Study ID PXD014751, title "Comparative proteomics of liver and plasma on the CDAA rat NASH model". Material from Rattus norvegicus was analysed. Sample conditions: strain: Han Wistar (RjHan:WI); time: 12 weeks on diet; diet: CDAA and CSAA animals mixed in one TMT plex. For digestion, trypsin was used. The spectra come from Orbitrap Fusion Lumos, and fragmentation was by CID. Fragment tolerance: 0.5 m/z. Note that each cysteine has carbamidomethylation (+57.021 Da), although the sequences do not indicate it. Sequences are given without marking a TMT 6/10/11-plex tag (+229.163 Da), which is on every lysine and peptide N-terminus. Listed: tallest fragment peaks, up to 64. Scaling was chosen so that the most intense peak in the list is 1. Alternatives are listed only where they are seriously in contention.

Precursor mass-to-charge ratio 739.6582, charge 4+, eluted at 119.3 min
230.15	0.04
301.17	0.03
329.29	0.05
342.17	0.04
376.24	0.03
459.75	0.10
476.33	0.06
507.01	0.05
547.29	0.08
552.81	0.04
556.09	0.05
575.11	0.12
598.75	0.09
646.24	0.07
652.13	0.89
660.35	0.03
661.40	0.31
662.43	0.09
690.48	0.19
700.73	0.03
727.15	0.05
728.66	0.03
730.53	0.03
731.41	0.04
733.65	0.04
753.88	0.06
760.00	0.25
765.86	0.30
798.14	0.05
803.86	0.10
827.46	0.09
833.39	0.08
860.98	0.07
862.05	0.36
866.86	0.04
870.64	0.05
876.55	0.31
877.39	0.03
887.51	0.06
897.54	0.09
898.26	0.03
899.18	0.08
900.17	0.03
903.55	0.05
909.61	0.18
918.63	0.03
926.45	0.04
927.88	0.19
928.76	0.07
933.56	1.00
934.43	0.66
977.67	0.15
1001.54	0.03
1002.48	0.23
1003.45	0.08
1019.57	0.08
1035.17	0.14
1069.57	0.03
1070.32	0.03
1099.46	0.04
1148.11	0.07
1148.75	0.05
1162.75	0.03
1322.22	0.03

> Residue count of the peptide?
Length: 19 residues.

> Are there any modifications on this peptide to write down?
None to report.

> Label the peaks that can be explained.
[(376.24, "y1 +K"), (918.63, "y4 +NAK"), (459.75, "y4++"), (552.81, "y6++ +GE"), (731.41, "y7++ +K"), (833.39, "y9++ +FG"), (862.05, "y10++ +G"), (575.11, "y10+++"), (897.54, "y11++ +A"), (598.75, "y11+++"), (977.67, "y12++ +C"), (652.13, "y12+++"), (1035.17, "y13++ +D"), (690.48, "y13+++"), (1148.11, "y15++ +PE"), (765.86, "y15+++"), (803.86, "y16+++ +N"), (827.46, "y17+++ +A"), (876.55, "y18+++ +F"), (329.29, "b1 +V"), (476.33, "b2 +F"), (547.29, "b3 +A"), (661.40, "b4 +N"), (887.51, "b6 +PE"), (1002.48, "b7 +D"), (926.45, "b13++"), (1019.57, "b15++ +GE"), (301.17, "a1"), (760.00, "y8++ or y15-H2O+++"), (662.43, "b4 13C"), (1003.45, "b7 13C")]

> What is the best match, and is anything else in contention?
#1 VFANPEDCAGFGKGENAKK - high, 99%